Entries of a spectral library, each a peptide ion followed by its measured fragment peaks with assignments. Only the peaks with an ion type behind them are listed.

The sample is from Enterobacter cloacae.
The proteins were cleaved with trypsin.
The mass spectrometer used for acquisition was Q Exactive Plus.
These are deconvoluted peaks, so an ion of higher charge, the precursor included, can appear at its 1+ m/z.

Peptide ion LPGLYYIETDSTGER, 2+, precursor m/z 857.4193
m/z=127.087, ab=5, assignment=int PG-28
m/z=136.076, ab=12, assignment=immonium Y
m/z=155.082, ab=20, assignment=int PG
m/z=159.077, ab=5, assignment=int TG
m/z=175.119, ab=13, assignment=y1
m/z=183.150, ab=12, assignment=a2
m/z=211.144, ab=9, assignment=b2
m/z=240.171, ab=8, assignment=a3
m/z=268.166, ab=65, assignment=b3
m/z=353.256, ab=30, assignment=a4
m/z=381.251, ab=11, assignment=b4
m/z=431.230, ab=26, assignment=int PGLY
m/z=516.320, ab=12, assignment=a5
m/z=544.314, ab=10, assignment=b5
m/z=549.264, ab=31, assignment=y5
m/z=594.292, ab=19, assignment=int PGLYY
m/z=664.290, ab=9, assignment=y6
m/z=707.379, ab=15, assignment=b6
m/z=765.338, ab=27, assignment=y7
m/z=876.366, ab=5, assignment=y8-18
m/z=894.382, ab=53, assignment=y8
m/z=1007.466, ab=65, assignment=y9
m/z=1170.530, ab=100, assignment=y10
m/z=1333.594, ab=93, assignment=y11
m/z=1446.685, ab=10, assignment=y12
m/z=1503.701, ab=48, assignment=y13
m/z=1600.753, ab=51, assignment=y14
Conf.: 99%